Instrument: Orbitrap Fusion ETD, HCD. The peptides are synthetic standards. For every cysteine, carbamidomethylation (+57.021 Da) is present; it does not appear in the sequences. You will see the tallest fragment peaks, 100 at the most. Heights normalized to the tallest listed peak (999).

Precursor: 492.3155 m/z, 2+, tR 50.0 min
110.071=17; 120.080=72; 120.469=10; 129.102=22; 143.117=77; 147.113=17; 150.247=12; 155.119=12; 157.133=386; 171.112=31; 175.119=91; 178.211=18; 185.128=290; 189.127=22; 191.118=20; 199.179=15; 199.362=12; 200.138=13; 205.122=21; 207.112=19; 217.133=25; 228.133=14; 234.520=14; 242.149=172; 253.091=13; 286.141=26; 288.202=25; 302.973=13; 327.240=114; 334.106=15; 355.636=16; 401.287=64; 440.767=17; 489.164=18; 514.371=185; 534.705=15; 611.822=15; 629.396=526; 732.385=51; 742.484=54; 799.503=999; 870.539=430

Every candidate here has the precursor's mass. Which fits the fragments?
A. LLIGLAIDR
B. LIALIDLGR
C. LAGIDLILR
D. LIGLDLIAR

It is C, LAGIDLILR.

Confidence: very high, 99%
Fragment ions: 799.503 is y(7)+, 629.396 is y(5)+, 870.539 is y(8)+, 157.133 is a(2)+, 185.128 is b(2)+, 514.371 is y(4)+, 242.149 is b(3)+, 175.119 is y(1)+, 143.117 is int. GI-CO, 401.287 is y(3)+, 742.484 is y(6)+, 171.112 is int. GI, 286.141 is int. GID, 288.202 is y(2)+